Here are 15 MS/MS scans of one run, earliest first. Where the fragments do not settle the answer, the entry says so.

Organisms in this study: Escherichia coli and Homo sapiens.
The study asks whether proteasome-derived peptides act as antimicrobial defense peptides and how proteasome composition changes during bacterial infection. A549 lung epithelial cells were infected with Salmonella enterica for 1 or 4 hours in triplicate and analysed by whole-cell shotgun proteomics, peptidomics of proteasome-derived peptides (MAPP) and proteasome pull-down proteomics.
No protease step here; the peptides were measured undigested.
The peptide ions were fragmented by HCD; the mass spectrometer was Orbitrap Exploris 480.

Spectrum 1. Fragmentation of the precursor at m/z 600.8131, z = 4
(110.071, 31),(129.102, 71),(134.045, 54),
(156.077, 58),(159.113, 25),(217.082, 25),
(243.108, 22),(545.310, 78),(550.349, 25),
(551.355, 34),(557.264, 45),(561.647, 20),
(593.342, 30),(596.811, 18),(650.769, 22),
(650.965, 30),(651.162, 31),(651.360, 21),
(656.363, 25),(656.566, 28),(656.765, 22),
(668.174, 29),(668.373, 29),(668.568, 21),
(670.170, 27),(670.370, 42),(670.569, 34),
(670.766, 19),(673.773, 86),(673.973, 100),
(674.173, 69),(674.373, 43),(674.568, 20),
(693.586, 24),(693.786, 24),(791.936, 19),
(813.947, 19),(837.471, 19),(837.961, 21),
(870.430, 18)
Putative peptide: not identified

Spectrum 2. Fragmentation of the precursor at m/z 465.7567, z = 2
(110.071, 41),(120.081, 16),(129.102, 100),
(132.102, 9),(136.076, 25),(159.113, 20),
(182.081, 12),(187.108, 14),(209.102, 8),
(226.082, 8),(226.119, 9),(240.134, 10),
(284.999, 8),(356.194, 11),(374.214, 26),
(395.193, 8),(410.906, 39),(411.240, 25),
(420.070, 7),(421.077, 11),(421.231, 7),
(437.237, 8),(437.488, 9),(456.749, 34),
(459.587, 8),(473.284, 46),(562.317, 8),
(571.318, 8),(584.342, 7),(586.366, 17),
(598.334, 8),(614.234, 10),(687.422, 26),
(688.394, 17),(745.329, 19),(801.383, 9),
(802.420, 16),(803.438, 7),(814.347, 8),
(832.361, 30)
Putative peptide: QDTLVQRA
Estimated confidence: probable
Other contenders: none close
Mods: none; Chemical formula: C38H67N13O14; Monoisotopic mass: 929.4930 Da
Peak labels:
(110.071, 41) <?>,(120.081, 16) <?>,(129.102, 100) <?>,
(132.102, 9) <?>,(136.076, 25) <?>,(159.113, 20) <?>,
(182.081, 12) <?>,(187.108, 14) <?>,(209.102, 8) <?>,
(226.082, 8) <b2-H2O>,(226.119, 9) <?>,(240.134, 10) <?>,
(284.999, 8) <?>,(356.194, 11) <?>,(374.214, 26) <y3>,
(395.193, 8) <?>,(410.906, 39) <?>,(411.240, 25) <?>,
(420.070, 7) <?>,(421.077, 11) <?>,(421.231, 7) <b7^2>,
(437.237, 8) <?>,(437.488, 9) <?>,(456.749, 34) <prec-H2O^2>,
(459.587, 8) <?>,(473.284, 46) <y4>,(562.317, 8) <?>,
(571.318, 8) <?>,(584.342, 7) <?>,(586.366, 17) <y5>,
(598.334, 8) <?>,(614.234, 10) <?>,(687.422, 26) <y6>,
(688.394, 17) <?>,(745.329, 19) <?>,(801.383, 9) <?>,
(802.420, 16) <?>,(803.438, 7) <?>,(814.347, 8) <?>,
(832.361, 30) <?>

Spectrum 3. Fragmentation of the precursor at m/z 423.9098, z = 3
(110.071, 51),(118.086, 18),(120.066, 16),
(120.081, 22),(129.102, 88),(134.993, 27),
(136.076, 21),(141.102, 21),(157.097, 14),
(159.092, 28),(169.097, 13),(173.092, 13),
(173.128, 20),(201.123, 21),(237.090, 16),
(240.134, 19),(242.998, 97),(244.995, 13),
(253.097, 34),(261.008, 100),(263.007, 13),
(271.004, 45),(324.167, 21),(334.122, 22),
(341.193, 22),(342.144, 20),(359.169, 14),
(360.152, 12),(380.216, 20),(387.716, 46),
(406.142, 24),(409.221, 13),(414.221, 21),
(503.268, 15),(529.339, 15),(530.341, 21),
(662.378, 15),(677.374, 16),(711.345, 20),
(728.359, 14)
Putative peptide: TVHAITATQKTV
Estimated confidence: outside chance
Other contenders: none close
Peak labels:
(110.071, 51) <immonium H>,(118.086, 18) <y1>,(120.066, 16) <?>,
(120.081, 22) <?>,(129.102, 88) <?>,(134.993, 27) <?>,
(136.076, 21) <?>,(141.102, 21) <?>,(157.097, 14) <?>,
(159.092, 28) <?>,(169.097, 13) <?>,(173.092, 13) <?>,
(173.128, 20) <a2>,(201.123, 21) <b2>,(237.090, 16) <?>,
(240.134, 19) <?>,(242.998, 97) <?>,(244.995, 13) <?>,
(253.097, 34) <?>,(261.008, 100) <?>,(263.007, 13) <?>,
(271.004, 45) <?>,(324.167, 21) <?>,(334.122, 22) <?>,
(341.193, 22) <?>,(342.144, 20) <?>,(359.169, 14) <?>,
(360.152, 12) <?>,(380.216, 20) <?>,(387.716, 46) <?>,
(406.142, 24) <?>,(409.221, 13) <b4>,(414.221, 21) <?>,
(503.268, 15) <?>,(529.339, 15) <?>,(530.341, 21) <?>,
(662.378, 15) <?>,(677.374, 16) <?>,(711.345, 20) <?>,
(728.359, 14) <?>

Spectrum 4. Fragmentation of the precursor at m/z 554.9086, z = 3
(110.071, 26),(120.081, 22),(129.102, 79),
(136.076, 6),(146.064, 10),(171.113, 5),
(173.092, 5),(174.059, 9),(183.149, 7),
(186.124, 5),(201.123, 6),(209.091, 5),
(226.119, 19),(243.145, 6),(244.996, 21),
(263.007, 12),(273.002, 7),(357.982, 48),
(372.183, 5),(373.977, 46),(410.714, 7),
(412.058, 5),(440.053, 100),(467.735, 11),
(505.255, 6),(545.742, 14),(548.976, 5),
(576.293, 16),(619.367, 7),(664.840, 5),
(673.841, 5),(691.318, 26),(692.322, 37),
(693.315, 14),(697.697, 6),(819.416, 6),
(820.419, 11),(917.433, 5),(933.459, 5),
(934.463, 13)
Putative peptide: no peptide assigned

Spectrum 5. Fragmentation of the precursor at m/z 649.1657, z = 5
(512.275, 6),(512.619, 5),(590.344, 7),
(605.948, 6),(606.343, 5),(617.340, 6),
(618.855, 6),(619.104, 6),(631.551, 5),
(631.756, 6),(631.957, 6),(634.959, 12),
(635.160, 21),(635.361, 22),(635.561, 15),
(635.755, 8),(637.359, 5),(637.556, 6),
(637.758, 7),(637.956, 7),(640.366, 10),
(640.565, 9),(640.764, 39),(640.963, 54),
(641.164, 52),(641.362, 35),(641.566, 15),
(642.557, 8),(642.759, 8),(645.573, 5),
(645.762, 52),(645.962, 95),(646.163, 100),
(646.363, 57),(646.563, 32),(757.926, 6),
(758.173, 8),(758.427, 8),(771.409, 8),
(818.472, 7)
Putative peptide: no reliable match

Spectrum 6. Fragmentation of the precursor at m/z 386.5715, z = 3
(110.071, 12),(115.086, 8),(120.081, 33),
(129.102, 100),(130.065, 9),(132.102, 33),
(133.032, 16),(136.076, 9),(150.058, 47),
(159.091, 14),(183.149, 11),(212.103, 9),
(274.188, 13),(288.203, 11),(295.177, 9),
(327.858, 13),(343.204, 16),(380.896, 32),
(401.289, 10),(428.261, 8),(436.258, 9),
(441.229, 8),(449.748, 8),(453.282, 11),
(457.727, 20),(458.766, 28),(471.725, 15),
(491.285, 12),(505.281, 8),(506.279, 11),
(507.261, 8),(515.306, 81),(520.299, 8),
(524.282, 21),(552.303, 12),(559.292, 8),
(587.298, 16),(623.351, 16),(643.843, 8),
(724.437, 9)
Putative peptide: KTRLEEIRL
Estimated confidence: probable
Other contenders: none close
Mods: none; Chemical formula: C50H92N16O15; Monoisotopic mass: 1156.6928 Da; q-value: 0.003; Protein match: Deoxyribose-phosphate aldolase (DERA, Q9Y315)
Peak labels:
(110.071, 12) <?>,(115.086, 8) <?>,(120.081, 33) <?>,
(129.102, 100) <?>,(130.065, 9) <?>,(132.102, 33) <y1>,
(133.032, 16) <?>,(136.076, 9) <?>,(150.058, 47) <?>,
(159.091, 14) <?>,(183.149, 11) <?>,(212.103, 9) <?>,
(274.188, 13) <?>,(288.203, 11) <y2>,(295.177, 9) <?>,
(327.858, 13) <?>,(343.204, 16) <?>,(380.896, 32) <prec-NH3^3>,
(401.289, 10) <y3>,(428.261, 8) <?>,(436.258, 9) <?>,
(441.229, 8) <?>,(449.748, 8) <?>,(453.282, 11) <?>,
(457.727, 20) <?>,(458.766, 28) <?>,(471.725, 15) <?>,
(491.285, 12) <?>,(505.281, 8) <?>,(506.279, 11) <?>,
(507.261, 8) <?>,(515.306, 81) <y8^2>,(520.299, 8) <?>,
(524.282, 21) <?>,(552.303, 12) <?>,(559.292, 8) <?>,
(587.298, 16) <?>,(623.351, 16) <?>,(643.843, 8) <?>,
(724.437, 9) <?>

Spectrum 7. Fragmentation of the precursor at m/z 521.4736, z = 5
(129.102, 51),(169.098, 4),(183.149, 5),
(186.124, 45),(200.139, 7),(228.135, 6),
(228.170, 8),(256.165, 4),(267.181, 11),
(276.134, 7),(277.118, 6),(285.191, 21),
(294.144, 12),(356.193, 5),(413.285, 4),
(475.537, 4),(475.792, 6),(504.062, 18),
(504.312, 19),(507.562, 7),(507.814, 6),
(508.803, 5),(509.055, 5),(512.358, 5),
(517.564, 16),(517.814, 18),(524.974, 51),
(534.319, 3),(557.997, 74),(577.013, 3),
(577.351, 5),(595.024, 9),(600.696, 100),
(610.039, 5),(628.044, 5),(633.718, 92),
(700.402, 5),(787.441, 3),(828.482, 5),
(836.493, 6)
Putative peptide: unassigned

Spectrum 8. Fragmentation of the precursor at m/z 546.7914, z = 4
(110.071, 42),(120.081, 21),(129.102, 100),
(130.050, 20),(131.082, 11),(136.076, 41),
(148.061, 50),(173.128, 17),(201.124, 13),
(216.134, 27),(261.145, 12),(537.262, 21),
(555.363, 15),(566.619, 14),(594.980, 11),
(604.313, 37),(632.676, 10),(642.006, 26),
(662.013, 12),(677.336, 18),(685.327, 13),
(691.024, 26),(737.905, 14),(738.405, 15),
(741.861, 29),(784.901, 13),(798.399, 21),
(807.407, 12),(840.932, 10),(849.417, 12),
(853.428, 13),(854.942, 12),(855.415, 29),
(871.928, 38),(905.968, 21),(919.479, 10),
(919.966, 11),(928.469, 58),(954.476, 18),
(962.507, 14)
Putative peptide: ISKIENHEGVRRFDEILE
Estimated confidence: probable
Other contenders: none close
Mods: none; Chemical formula: C95H154N28O31; Monoisotopic mass: 2183.1335 Da; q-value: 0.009; Protein match: Pyruvate kinase PKM (PKM, P14618)
Peak labels:
(110.071, 42) <immonium H>,(120.081, 21) <immonium F>,(129.102, 100) <?>,
(130.050, 20) <y1-H2O>,(131.082, 11) <?>,(136.076, 41) <?>,
(148.061, 50) <y1>,(173.128, 17) <a2>,(201.124, 13) <b2>,
(216.134, 27) <int(SK)>,(261.145, 12) <y2>,(537.262, 21) <?>,
(555.363, 15) <?>,(566.619, 14) <?>,(594.980, 11) <?>,
(604.313, 37) <b15^3>,(632.676, 10) <?>,(642.006, 26) <b16^3>,
(662.013, 12) <y16^3>,(677.336, 18) <?>,(685.327, 13) <?>,
(691.024, 26) <y17^3>,(737.905, 14) <?>,(738.405, 15) <?>,
(741.861, 29) <?>,(784.901, 13) <?>,(798.399, 21) <y13-H2O^2>,
(807.407, 12) <y13^2>,(840.932, 10) <?>,(849.417, 12) <?>,
(853.428, 13) <?>,(854.942, 12) <?>,(855.415, 29) <?>,
(871.928, 38) <y14^2>,(905.968, 21) <b15^2>,(919.479, 10) <?>,
(919.966, 11) <?>,(928.469, 58) <y15^2>,(954.476, 18) <?>,
(962.507, 14) <b16^2>

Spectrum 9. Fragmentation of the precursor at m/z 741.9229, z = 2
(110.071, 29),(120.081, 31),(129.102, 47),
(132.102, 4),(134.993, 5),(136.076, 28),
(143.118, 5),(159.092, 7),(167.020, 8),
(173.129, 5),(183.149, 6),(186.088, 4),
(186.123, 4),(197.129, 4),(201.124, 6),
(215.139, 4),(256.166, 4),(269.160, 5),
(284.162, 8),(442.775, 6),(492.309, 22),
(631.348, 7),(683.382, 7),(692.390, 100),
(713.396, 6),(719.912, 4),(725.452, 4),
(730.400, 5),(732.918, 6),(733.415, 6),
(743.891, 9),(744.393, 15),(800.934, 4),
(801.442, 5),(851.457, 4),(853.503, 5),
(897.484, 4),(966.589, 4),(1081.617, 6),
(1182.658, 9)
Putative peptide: [+42.0106]-AGLTDLQRLQARV
Estimated confidence: probable
Other contenders: none close
Mods: acetylation on the N-terminus; Chemical formula: C63H111N21O20; Monoisotopic mass: 1481.8314 Da; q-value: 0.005; Protein match: Dynactin subunit 3 (DCTN3, O75935)
Peak labels:
(110.071, 29) <?>,(120.081, 31) <?>,(129.102, 47) <?>,
(132.102, 4) <?>,(134.993, 5) <?>,(136.076, 28) <?>,
(143.118, 5) <?>,(159.092, 7) <?>,(167.020, 8) <?>,
(173.129, 5) <?>,(183.149, 6) <?>,(186.088, 4) <?>,
(186.123, 4) <?>,(197.129, 4) <?>,(201.124, 6) <?>,
(215.139, 4) <?>,(256.166, 4) <a3>,(269.160, 5) <?>,
(284.162, 8) <b3>,(442.775, 6) <?>,(492.309, 22) <y8^2>,
(631.348, 7) <?>,(683.382, 7) <b12^2>,(692.390, 100) <?>,
(713.396, 6) <?>,(719.912, 4) <?>,(725.452, 4) <y6-NH3>,
(730.400, 5) <?>,(732.918, 6) <prec-H2O^2>,(733.415, 6) <prec-NH3^2>,
(743.891, 9) <?>,(744.393, 15) <?>,(800.934, 4) <?>,
(801.442, 5) <?>,(851.457, 4) <?>,(853.503, 5) <y7-NH3>,
(897.484, 4) <b8>,(966.589, 4) <y8-NH3>,(1081.617, 6) <y9-NH3>,
(1182.658, 9) <y10-NH3>

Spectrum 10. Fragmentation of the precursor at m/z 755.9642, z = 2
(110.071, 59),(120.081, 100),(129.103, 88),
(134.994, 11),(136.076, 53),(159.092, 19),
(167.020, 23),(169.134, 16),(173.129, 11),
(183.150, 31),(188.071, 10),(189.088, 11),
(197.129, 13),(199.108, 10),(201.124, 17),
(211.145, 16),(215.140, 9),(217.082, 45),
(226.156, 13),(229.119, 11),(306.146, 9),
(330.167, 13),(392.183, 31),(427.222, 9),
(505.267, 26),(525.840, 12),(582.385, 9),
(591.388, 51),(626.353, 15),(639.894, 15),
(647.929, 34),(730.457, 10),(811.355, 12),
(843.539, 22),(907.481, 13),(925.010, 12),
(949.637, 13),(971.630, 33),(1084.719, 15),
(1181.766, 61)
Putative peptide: TDLPIKLRLIDTL
Estimated confidence: secure
Other contenders: none close
Mods: none; Chemical formula: C69H123N17O20; Monoisotopic mass: 1509.9130 Da; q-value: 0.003; Protein match: 26S proteasome non-ATPase regulatory subunit 12 (PSMD12, O00232)
Peak labels:
(110.071, 59) <?>,(120.081, 100) <?>,(129.103, 88) <?>,
(134.994, 11) <?>,(136.076, 53) <?>,(159.092, 19) <?>,
(167.020, 23) <?>,(169.134, 16) <?>,(173.129, 11) <?>,
(183.150, 31) <?>,(188.071, 10) <?>,(189.088, 11) <a2>,
(197.129, 13) <?>,(199.108, 10) <?>,(201.124, 17) <?>,
(211.145, 16) <?>,(215.140, 9) <y2-H2O>,(217.082, 45) <b2>,
(226.156, 13) <?>,(229.119, 11) <?>,(306.146, 9) <?>,
(330.167, 13) <b3>,(392.183, 31) <?>,(427.222, 9) <b4>,
(505.267, 26) <?>,(525.840, 12) <b9^2>,(582.385, 9) <b10^2>,
(591.388, 51) <y10^2>,(626.353, 15) <?>,(639.894, 15) <b11^2>,
(647.929, 34) <y11^2>,(730.457, 10) <y6>,(811.355, 12) <?>,
(843.539, 22) <y7>,(907.481, 13) <?>,(925.010, 12) <?>,
(949.637, 13) <?>,(971.630, 33) <y8>,(1084.719, 15) <y9>,
(1181.766, 61) <y10>

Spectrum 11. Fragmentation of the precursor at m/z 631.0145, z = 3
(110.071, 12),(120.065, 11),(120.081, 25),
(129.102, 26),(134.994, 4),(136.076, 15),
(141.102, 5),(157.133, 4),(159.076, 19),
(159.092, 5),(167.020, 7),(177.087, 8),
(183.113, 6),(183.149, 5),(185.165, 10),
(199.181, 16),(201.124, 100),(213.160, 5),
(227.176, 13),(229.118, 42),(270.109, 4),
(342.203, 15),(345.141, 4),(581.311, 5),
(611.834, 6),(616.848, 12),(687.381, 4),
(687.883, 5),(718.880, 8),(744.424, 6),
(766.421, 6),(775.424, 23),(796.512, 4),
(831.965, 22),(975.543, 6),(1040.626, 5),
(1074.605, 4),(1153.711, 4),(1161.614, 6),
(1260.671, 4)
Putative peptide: DLILVDARKPLFFGEGT
Estimated confidence: probable
Other contenders: none close
Mods: none; Chemical formula: C88H139N21O25; Monoisotopic mass: 1890.0251 Da; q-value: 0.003; Protein match: Cytosolic purine 5'-nucleotidase (NT5C2, P49902)
Peak labels:
(110.071, 12) <?>,(120.065, 11) <y1>,(120.081, 25) <immonium F>,
(129.102, 26) <?>,(134.994, 4) <?>,(136.076, 15) <?>,
(141.102, 5) <?>,(157.133, 4) <?>,(159.076, 19) <y2-H2O>,
(159.092, 5) <?>,(167.020, 7) <?>,(177.087, 8) <y2>,
(183.113, 6) <?>,(183.149, 5) <?>,(185.165, 10) <int(LV-CO)>,
(199.181, 16) <int(LI-CO)>,(201.124, 100) <a2>,(213.160, 5) <int(LV)>,
(227.176, 13) <int(LI)>,(229.118, 42) <b2>,(270.109, 4) <?>,
(342.203, 15) <b3>,(345.141, 4) <y4-H2O>,(581.311, 5) <?>,
(611.834, 6) <y11^2>,(616.848, 12) <?>,(687.381, 4) <?>,
(687.883, 5) <?>,(718.880, 8) <y13^2>,(744.424, 6) <?>,
(766.421, 6) <y14-H2O^2>,(775.424, 23) <y14^2>,(796.512, 4) <?>,
(831.965, 22) <y15^2>,(975.543, 6) <?>,(1040.626, 5) <?>,
(1074.605, 4) <?>,(1153.711, 4) <?>,(1161.614, 6) <?>,
(1260.671, 4) <?>

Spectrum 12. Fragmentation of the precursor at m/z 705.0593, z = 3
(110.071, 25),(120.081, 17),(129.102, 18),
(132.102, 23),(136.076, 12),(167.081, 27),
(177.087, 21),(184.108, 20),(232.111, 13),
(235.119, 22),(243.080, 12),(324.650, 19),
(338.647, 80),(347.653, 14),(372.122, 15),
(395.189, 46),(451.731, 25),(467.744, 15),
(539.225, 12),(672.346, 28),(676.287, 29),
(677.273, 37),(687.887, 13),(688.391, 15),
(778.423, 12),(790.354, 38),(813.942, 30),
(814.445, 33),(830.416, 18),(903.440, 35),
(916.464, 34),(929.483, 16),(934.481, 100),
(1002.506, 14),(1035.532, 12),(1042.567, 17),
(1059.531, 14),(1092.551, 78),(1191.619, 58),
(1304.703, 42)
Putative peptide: KEKDTVLGRLALLQEERD
Estimated confidence: outside chance
Other contenders: none close
Peak labels:
(110.071, 25) <?>,(120.081, 17) <?>,(129.102, 18) <?>,
(132.102, 23) <?>,(136.076, 12) <?>,(167.081, 27) <?>,
(177.087, 21) <?>,(184.108, 20) <?>,(232.111, 13) <?>,
(235.119, 22) <?>,(243.080, 12) <?>,(324.650, 19) <?>,
(338.647, 80) <y5^2>,(347.653, 14) <?>,(372.122, 15) <?>,
(395.189, 46) <y6^2>,(451.731, 25) <y7^2>,(467.744, 15) <?>,
(539.225, 12) <?>,(672.346, 28) <?>,(676.287, 29) <y5>,
(677.273, 37) <?>,(687.887, 13) <?>,(688.391, 15) <?>,
(778.423, 12) <?>,(790.354, 38) <?>,(813.942, 30) <?>,
(814.445, 33) <?>,(830.416, 18) <?>,(903.440, 35) <?>,
(916.464, 34) <?>,(929.483, 16) <?>,(934.481, 100) <?>,
(1002.506, 14) <?>,(1035.532, 12) <?>,(1042.567, 17) <?>,
(1059.531, 14) <?>,(1092.551, 78) <?>,(1191.619, 58) <?>,
(1304.703, 42) <?>
Probably co-isolated: QMEAPHIIVGTPGRVFDML, charge 3, m/z 704.36; its peaks: y1 132.102, y8 934.481, y9 1035.532, y10 1092.551, y11 1191.619, y12 1304.703

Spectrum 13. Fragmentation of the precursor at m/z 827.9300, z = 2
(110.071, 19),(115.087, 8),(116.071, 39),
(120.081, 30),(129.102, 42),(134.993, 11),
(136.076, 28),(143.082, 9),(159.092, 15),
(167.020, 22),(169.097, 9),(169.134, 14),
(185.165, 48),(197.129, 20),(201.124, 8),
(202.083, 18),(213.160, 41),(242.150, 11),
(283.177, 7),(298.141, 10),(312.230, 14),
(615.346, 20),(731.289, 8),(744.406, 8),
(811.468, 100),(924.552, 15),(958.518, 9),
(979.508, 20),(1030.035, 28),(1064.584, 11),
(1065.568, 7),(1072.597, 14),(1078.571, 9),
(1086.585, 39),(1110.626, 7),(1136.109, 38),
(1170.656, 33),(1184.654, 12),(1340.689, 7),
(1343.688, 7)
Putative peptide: SNIDDWIPVPELRT
Estimated confidence: probable
Other contenders: none close
Mods: none; Chemical formula: C74H115N19O24; Monoisotopic mass: 1653.8362 Da; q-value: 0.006; Protein match: Influenza virus NS1A-binding protein (IVNS1ABP, Q9Y6Y0)
Peak labels:
(110.071, 19) <?>,(115.087, 8) <?>,(116.071, 39) <?>,
(120.081, 30) <?>,(129.102, 42) <?>,(134.993, 11) <?>,
(136.076, 28) <?>,(143.082, 9) <?>,(159.092, 15) <immonium W>,
(167.020, 22) <?>,(169.097, 9) <?>,(169.134, 14) <?>,
(185.165, 48) <?>,(197.129, 20) <?>,(201.124, 8) <?>,
(202.083, 18) <b2>,(213.160, 41) <?>,(242.150, 11) <?>,
(283.177, 7) <?>,(298.141, 10) <b3-NH3>,(312.230, 14) <?>,
(615.346, 20) <y5>,(731.289, 8) <?>,(744.406, 8) <?>,
(811.468, 100) <y7>,(924.552, 15) <y8>,(958.518, 9) <?>,
(979.508, 20) <?>,(1030.035, 28) <?>,(1064.584, 11) <?>,
(1065.568, 7) <?>,(1072.597, 14) <?>,(1078.571, 9) <?>,
(1086.585, 39) <?>,(1110.626, 7) <y9>,(1136.109, 38) <?>,
(1170.656, 33) <?>,(1184.654, 12) <?>,(1340.689, 7) <y11>,
(1343.688, 7) <?>

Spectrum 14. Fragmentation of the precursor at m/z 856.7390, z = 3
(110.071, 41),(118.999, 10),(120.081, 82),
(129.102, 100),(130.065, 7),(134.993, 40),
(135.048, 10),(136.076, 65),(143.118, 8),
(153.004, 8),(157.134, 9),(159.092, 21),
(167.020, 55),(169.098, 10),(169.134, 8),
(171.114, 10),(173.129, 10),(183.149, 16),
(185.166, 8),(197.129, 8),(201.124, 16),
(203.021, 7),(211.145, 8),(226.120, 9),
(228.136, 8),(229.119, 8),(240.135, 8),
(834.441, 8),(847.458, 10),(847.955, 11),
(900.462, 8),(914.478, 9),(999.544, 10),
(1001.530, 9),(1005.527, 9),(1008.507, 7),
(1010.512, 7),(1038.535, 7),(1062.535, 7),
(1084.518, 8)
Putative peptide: no confident match

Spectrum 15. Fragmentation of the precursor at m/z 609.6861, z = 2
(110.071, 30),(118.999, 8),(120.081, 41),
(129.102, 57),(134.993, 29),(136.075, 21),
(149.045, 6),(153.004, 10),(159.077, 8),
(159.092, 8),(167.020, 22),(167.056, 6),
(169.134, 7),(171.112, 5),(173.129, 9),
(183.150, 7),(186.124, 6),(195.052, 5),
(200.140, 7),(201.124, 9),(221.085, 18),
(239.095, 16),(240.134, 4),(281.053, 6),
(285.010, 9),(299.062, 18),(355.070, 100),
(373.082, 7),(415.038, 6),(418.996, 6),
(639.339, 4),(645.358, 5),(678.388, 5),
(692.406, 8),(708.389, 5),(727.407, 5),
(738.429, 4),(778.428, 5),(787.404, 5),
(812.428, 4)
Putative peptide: unassigned